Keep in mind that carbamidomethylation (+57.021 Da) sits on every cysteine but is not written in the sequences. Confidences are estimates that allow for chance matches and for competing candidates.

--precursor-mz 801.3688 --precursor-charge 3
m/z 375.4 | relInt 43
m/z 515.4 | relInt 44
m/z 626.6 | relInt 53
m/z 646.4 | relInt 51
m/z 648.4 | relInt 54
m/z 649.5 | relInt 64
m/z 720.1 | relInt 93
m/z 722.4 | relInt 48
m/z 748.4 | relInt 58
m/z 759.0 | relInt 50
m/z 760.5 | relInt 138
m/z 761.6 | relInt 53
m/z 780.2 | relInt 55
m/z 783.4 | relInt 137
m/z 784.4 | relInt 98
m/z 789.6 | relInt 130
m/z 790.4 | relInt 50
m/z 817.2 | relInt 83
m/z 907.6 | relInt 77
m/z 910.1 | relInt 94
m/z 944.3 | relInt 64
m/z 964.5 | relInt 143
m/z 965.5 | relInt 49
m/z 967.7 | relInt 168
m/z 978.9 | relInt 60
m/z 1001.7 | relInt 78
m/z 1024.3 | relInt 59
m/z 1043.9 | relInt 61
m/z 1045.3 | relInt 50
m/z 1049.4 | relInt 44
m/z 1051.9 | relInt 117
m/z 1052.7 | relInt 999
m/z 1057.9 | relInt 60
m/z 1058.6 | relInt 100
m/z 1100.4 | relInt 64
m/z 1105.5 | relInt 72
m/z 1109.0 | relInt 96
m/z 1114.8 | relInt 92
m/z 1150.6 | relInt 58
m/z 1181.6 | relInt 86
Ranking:
#1 KGEGDMVMEQFGEGFNMNIIR, firm, 99%
PTMs: none
Chemical formula: C102H160N28O33S3
Calculated mass: 2401.0865 Da
Precursor mass error: -0.8 ppm
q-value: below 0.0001
Neutral mass: 2401.085 Da
Peak assignments:
m/z 375.4 | relInt 43 | assignment ?
m/z 515.4 | relInt 44 | assignment y4
m/z 626.6 | relInt 53 | assignment ?
m/z 646.4 | relInt 51 | assignment y5
m/z 648.4 | relInt 54 | assignment ?
m/z 649.5 | relInt 64 | assignment y11^2+
m/z 720.1 | relInt 93 | assignment b13^2+
m/z 722.4 | relInt 48 | assignment ?
m/z 748.4 | relInt 58 | assignment b14^2+
m/z 759.0 | relInt 50 | assignment ?
m/z 760.5 | relInt 138 | assignment y6
m/z 761.6 | relInt 53 | assignment y6 iso1
m/z 780.2 | relInt 55 | assignment ?
m/z 783.4 | relInt 137 | assignment ?
m/z 784.4 | relInt 98 | assignment ?
m/z 789.6 | relInt 130 | assignment ?
m/z 790.4 | relInt 50 | assignment ?
m/z 817.2 | relInt 83 | assignment ?
m/z 907.6 | relInt 77 | assignment y7
m/z 910.1 | relInt 94 | assignment ?
m/z 944.3 | relInt 64 | assignment ?
m/z 964.5 | relInt 143 | assignment y8
m/z 965.5 | relInt 49 | assignment y8 iso1
m/z 967.7 | relInt 168 | assignment ?
m/z 978.9 | relInt 60 | assignment ?
m/z 1001.7 | relInt 78 | assignment b18^2+
m/z 1024.3 | relInt 59 | assignment ?
m/z 1043.9 | relInt 61 | assignment ?
m/z 1045.3 | relInt 50 | assignment ?
m/z 1049.4 | relInt 44 | assignment ?
m/z 1051.9 | relInt 117 | assignment ?
m/z 1052.7 | relInt 999 | assignment ?
m/z 1057.9 | relInt 60 | assignment b19^2+
m/z 1058.6 | relInt 100 | assignment ?
m/z 1100.4 | relInt 64 | assignment ?
m/z 1105.5 | relInt 72 | assignment b10
m/z 1109.0 | relInt 96 | assignment y19^2+
m/z 1114.8 | relInt 92 | assignment b20^2+
m/z 1150.6 | relInt 58 | assignment y10
m/z 1181.6 | relInt 86 | assignment ?

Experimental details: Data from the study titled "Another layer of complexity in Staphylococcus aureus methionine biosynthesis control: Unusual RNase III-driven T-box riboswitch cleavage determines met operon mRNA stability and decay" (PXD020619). Species: Staphylococcus aureus subsp. aureus str. Newman. The sample was digested using trypsin. The fragmentation method was CID. Fragments were measured at unit resolution, so match them within 0.5 m/z.